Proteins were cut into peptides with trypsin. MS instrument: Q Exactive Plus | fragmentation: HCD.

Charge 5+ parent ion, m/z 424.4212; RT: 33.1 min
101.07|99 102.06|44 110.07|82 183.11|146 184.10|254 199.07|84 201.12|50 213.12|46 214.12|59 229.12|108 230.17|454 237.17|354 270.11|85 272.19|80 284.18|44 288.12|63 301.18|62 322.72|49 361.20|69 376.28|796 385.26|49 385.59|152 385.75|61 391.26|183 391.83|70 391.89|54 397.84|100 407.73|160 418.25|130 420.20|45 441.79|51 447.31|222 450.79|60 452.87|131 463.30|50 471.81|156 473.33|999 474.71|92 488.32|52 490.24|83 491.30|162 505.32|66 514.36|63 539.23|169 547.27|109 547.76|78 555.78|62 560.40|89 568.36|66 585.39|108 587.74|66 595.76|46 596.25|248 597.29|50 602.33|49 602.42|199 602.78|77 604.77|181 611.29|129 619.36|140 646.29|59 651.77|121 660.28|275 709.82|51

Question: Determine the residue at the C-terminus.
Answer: Lysine [K].

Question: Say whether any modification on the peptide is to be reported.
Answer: Yes, this peptide carries a TMT 6/10/11-plex tag on the N-terminus, phosphorylation on S3 and a TMT 6/10/11-plex tag on K13.

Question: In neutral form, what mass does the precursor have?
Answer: Evaluating 5 × (m/z − 1.00728) gives 2117.070 Da.

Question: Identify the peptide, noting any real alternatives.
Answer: (tmt)-HRS(ph)EEENQVNLPK(tmt)
Reliability: 99%

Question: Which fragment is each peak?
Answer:
473.33 → y2
376.28 → y1
230.17 → whole tag
237.17 → y2^2
660.28 → b8^2
596.25 → b7^2
539.23 → b6^2
611.29 → b8-H3PO4^2
651.77 → b8-NH3^2
547.27 → b7-H3PO4^2
397.84 → b7^3
101.07 → immonium Q
474.71 → b5^2
490.24 → b6-H3PO4^2
110.07 → immonium H
361.20 → b4-H3PO4^2
505.32 → b2-H2O
587.74 → b7-NH3^2
214.12 → int VN
709.82 → b9^2
102.06 → immonium E

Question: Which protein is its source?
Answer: GTP cyclohydrolase 1 (Gch1, Q05915), residues 49 to 61.

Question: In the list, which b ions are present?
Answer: b5, b6, b7, b8 and b9.